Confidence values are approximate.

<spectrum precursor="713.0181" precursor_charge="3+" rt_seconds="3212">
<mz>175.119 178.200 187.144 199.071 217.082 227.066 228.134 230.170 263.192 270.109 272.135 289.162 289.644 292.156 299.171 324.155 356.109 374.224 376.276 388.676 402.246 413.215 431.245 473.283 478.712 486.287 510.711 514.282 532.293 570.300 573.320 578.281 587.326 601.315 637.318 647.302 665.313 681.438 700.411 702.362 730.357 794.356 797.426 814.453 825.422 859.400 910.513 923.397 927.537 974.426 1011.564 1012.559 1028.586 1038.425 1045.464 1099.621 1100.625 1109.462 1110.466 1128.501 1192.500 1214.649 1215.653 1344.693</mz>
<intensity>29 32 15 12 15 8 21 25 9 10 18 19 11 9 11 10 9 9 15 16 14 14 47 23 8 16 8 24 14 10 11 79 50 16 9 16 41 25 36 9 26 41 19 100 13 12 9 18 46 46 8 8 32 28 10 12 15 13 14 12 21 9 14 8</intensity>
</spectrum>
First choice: [+229.1629]-SGGM[+15.9949]SEEDATLNLNAINR, probability 0.99
Modified residues: a TMT 6/10/11-plex tag on the N-terminus and oxidation on M4; Chemical formula: C83[13C]4H146N25[15N]O34S; Monoisotopic mass: 2136.0320 Da; Precursor mass error: +0.2 ppm; Backbone bonds with an ion: 16 of 17; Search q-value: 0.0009; Source protein: Fructose-bisphosphate aldolase B (Aldob, Q91Y97); Neutral mass: 2136.032 Da; Specificity: one end was not made by the enzyme; Order taken from the database: S1-G2
Peak identities:
* 175.119 = y1
* 199.071 = int(SE-H2O)
* 217.082 = int(SE)
* 228.134 = int(LN)
* 230.170 = intact tag
* 272.135 = y2-NH3
* 289.162 = y2
* 299.171 = int(LNA)
* 374.224 = b2
* 402.246 = y3
* 413.215 = int(NLNA)
* 431.245 = b3
* 473.283 = y4
* 514.282 = b4-CH4SO
* 570.300 = y5-NH3
* 578.281 = b4
* 587.326 = y5
* 601.315 = b5-CH4SO
* 637.318 = a5
* 647.302 = b5-H2O
* 665.313 = b5
* 700.411 = y6
* 730.357 = b6-CH4SO
* 794.356 = b6
* 797.426 = y7-NH3
* 814.453 = y7
* 859.400 = b7-CH4SO
* 910.513 = y8-NH3
* 923.397 = b7
* 927.537 = y8
* 974.426 = b8-CH4SO
* 1011.564 = y9-NH3
* 1012.559 = y9-NH3 13C
* 1028.586 = y9
* 1038.425 = b8
* 1045.464 = b9-CH4SO
* 1099.621 = y10
* 1100.625 = y10 13C
* 1109.462 = b9
* 1110.466 = b9 13C
* 1192.500 = b10-H2O
* 1214.649 = y11

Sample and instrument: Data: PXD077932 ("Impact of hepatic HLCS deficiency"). Species: Mus musculus. Conditions of this sample: run type: fraction series; material: liver; genotype: Hlcs floxed; time: 24 h fasted; tmt mix: eGFP-injected control and iCre-injected Hlcs liver knockout; fraction: 24. The proteins had been digested by trypsin. Which instrument and fragmentation? Orbitrap Fusion Lumos and HCD.